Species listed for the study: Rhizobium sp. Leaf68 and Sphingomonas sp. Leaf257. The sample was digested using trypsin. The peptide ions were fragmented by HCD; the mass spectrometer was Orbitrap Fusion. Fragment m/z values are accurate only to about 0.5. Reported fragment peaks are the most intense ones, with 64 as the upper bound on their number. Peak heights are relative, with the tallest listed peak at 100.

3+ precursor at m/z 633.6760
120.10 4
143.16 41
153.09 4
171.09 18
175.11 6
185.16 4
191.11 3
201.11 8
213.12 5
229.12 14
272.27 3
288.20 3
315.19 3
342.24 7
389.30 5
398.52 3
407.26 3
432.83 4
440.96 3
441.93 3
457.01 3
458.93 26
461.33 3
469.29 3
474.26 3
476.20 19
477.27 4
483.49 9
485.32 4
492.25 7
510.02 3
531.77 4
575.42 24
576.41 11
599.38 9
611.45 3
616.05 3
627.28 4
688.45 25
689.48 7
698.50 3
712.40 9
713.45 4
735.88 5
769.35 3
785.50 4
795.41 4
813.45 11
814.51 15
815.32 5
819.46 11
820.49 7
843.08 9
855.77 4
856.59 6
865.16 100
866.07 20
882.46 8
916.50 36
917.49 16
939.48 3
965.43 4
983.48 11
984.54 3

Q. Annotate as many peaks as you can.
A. y16^2+ (865.16) | a2 (143.16) | y8 (916.50) | y8^2+ (458.93) | y6 (688.45) | y5 (575.42) | y4 (476.20) | b2 (171.09) | y8 isotope (917.49) | y15^2+ (814.51) | y7 (819.46) | y5 isotope (576.41) | b10 (983.48) | b10-18^2+ (483.49) | b14^2+ (712.40) | b9 (882.46) | b10^2+ (492.25) | y6 isotope (689.48) | y7 isotope (820.49) | y1 (175.11) | y3 (389.30) | b5 (485.32) | y4 isotope (477.27) | b10-18 (965.43) | b2-18 (153.09) | b10 isotope (984.54) | y2 (288.20) | b3 (272.27)

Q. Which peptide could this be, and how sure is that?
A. AVTGRPGNETPMLVSTIR
Certainty: 99%